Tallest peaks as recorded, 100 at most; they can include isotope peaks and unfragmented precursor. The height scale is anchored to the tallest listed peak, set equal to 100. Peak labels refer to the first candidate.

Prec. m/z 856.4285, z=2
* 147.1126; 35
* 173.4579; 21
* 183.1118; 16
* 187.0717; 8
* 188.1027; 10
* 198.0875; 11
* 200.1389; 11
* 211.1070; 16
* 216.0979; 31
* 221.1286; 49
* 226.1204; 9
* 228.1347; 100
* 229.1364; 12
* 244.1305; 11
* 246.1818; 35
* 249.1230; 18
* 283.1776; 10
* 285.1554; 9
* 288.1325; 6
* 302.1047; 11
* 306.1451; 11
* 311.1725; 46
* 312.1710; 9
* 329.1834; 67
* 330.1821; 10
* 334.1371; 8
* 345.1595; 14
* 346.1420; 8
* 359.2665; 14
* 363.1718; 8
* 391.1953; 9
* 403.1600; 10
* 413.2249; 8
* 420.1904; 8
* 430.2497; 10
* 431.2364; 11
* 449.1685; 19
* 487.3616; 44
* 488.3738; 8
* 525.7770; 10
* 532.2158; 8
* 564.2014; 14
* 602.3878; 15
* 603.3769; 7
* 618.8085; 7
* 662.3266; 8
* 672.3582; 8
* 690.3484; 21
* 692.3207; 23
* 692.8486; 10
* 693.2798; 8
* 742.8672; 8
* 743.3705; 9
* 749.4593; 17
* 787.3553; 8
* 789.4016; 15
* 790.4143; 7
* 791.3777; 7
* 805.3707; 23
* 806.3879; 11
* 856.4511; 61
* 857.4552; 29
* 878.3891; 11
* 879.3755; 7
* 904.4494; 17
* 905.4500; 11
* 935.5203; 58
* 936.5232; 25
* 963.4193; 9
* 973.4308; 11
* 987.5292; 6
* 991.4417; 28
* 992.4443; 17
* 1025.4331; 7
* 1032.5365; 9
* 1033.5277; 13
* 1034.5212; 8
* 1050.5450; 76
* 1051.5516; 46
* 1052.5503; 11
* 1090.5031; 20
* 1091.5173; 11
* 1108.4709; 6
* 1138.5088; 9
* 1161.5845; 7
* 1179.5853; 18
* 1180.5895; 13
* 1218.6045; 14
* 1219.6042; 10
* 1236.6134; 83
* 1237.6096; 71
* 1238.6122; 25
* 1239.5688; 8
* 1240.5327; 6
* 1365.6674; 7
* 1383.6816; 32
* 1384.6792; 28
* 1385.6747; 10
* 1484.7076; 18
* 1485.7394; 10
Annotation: 147.1126 = y1+ +K | 246.1818 = y2+ +V | 359.2665 = y3+ +I | 487.3616 = y4+ +K | 602.3878 = y5+ +D | 749.4593 = y6+ +F | 935.5203 = y8+ +GE | 1050.5450 = y9+ +N[Deamidated] | 525.7770 = y9++ | 1179.5853 = y10+ +E | 1236.6134 = y11+ +G | 618.8085 = y11++ | 1383.6816 = y12+ +F | 742.8672 = y13++ +T | 228.1347 = b2+ +IN | 329.1834 = b3+ +T | 963.4193 = b9+ | 431.2364 = y7-NH3++ | 1032.5365 = y9-H2O+ | 1033.5277 = y9-NH3+ | 1161.5845 = y10-H2O+ | 1218.6045 = y11-H2O+ | 1365.6674 = y12-H2O+ | 791.3777 = y14-NH3++ | 211.1070 = b2-NH3+ | 311.1725 = b3-H2O+ | 200.1389 = a2+ | 187.0717 = internal GE | 188.1027 = internal NT-CO | 198.0875 = internal NT-H2O | 216.0979 = internal NT | 221.1286 = internal TF-CO | 244.1305 = internal DK | 249.1230 = internal TF | 288.1325 = internal TFG-H2O | 306.1451 = internal TFG | 391.1953 = internal FDK | 420.1904 = internal NTFG | 449.1685 = internal FGEN[Deamidated] | 229.1364 = b2+ M+1 | 743.3705 = y13++ M+1 | 936.5232 = y8+ M+1 | 1051.5516 = y9+ M+1 | 1052.5503 = y9+ M+2 | 1180.5895 = y10+ M+1 | 1219.6042 = y11-H2O+ M+1 | 1237.6096 = y11+ M+1 | 1238.6122 = y11+ M+2 | 1384.6792 = y12+ M+1 | 1385.6747 = y12+ M+2
Best candidate: INTFGEN[Deamidated]GEFDKIVK, very strong, 99%
Chemical formula: C77H118N18O26; Theoretical neutral mass: 1710.8465 Da; Matched intensity: 66%; Backbone bonds with an ion: 12 of 14; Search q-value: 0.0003; Species: Fusobacterium nucleatum; Stretches of unproven order: I1-N2, G8-E9

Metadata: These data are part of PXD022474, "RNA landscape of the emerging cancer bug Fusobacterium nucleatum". Sample species: Fusobacterium nucleatum subsp. nucleatum ATCC 23726. The sample: strain: ATCC 23726. Protein digestion was performed with trypsin. The instrument in this experiment was Orbitrap Fusion; ions were fragmented by HCD.